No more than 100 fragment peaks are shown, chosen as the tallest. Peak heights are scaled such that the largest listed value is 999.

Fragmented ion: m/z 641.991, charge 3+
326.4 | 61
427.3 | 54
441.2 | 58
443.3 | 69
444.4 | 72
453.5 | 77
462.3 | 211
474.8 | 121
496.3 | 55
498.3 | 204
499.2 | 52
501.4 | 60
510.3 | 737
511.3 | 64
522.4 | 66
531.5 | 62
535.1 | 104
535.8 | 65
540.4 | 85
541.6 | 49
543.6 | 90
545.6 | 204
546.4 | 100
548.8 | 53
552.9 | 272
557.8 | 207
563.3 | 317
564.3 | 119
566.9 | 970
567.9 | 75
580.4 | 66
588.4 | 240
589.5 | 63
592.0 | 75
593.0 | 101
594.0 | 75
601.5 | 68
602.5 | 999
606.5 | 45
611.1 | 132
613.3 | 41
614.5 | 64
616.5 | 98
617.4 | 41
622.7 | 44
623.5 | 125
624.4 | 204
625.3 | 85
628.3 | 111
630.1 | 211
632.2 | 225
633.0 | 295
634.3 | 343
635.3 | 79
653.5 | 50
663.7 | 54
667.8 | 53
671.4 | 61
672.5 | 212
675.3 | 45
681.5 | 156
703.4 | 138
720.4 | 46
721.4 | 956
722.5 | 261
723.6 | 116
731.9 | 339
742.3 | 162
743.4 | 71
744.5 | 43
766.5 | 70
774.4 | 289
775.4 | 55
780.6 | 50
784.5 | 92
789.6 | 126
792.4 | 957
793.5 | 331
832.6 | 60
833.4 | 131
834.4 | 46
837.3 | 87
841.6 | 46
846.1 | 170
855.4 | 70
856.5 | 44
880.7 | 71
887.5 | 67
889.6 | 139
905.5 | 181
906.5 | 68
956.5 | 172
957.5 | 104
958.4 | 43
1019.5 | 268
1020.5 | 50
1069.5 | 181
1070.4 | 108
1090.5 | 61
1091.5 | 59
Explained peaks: 462.3: y(4), 474.8: b(8) 2+, 510.3: b(9) 2+, 546.4: y(11) 2+ or y(5)-NH3, 557.8: b(10)-H2O 2+, 563.3: y(5), 564.3: y(5) iso1, 566.9: b(10) 2+, 602.5: b(11) 2+, 634.3: y(6), 635.3: y(6) iso1, 672.5: b(13)-H2O 2+, 681.5: b(13) 2+, 703.4: y(7)-H2O or b(6)-NH3, 720.4: b(6), 721.4: y(7), 722.5: y(7) iso1, 731.9: b(14) 2+, 774.4: y(8)-H2O, 789.6: b(15) 2+, 792.4: y(8), 793.5: y(8) iso1, 833.4: b(7), 834.4: b(7) iso1, 846.1: b(16) 2+, 889.6: b(17) 2+, 905.5: y(9), 906.5: y(9) iso1, 1019.5: b(9), 1020.5: b(9) iso1
Putative IDs: {"M[+15.9949]N[+0.9840]KSELIDAIASATDLSK": "90%"}
Theoretical neutral mass: 1922.9507 Da; Order not shown by the fragments: M1-L6

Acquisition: The study covers Bathymodiolus thermophilus and Bathymodiolus azoricus. Sample details: material: gill tissue. The protease here was trypsin. Fragment tolerance: 0.5 m/z.